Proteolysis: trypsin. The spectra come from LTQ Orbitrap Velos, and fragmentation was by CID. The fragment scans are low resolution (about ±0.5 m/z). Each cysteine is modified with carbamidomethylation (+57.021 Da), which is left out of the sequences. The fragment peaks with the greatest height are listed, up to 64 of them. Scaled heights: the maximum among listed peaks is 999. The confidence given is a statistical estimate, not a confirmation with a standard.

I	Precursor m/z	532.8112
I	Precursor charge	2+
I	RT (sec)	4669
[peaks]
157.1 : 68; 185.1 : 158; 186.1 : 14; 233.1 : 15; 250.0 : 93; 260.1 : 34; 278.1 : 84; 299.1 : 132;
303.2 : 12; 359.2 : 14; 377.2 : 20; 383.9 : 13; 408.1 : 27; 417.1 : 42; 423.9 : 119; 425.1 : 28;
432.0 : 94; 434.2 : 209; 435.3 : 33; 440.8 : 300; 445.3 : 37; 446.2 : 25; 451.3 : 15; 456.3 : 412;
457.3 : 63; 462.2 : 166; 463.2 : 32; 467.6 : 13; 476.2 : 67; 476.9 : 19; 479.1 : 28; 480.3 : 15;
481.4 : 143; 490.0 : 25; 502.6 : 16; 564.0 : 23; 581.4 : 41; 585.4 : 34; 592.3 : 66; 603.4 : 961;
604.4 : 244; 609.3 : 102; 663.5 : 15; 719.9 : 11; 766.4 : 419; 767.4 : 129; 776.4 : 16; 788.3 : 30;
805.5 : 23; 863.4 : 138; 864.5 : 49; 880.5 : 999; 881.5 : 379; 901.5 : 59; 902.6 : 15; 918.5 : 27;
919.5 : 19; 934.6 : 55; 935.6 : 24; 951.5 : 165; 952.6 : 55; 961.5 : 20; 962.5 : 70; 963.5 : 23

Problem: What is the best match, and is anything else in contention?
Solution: LANYFPVLK
Certainty: very high, 99%

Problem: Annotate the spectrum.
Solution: y2+ = 260.1; y3+ = 359.2; y4+ = 456.3; y5+ = 603.4; y6+ = 766.4; y7+ = 880.5; y7++ = 440.8; y8+ = 951.5; y8++ = 476.2; b2+ = 185.1; b3+ = 299.1; b4+ = 462.2; b5+ = 609.3; b7+ = 805.5; b8+ = 918.5; y5-H2O+ = 585.4; y7-NH3+ = 863.4; b4-NH3+ = 445.3; b5-NH3+ = 592.3; b7-NH3+ = 788.3; b8-NH3+ = 901.5; a2+ = 157.1; a4+ = 434.2; a5+ = 581.4; y4+ 13C = 457.3; b4+ 13C = 463.2; y5+ 13C = 604.4; y6+ 13C = 767.4; y7-NH3+ 13C = 864.5; y7+ 13C = 881.5; b8-NH3+ 13C = 902.6; b8+ 13C = 919.5; y8+ 13C = 952.6

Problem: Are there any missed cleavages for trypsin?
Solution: No.

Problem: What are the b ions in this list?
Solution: b2, b3, b4, b5, b7 and b8.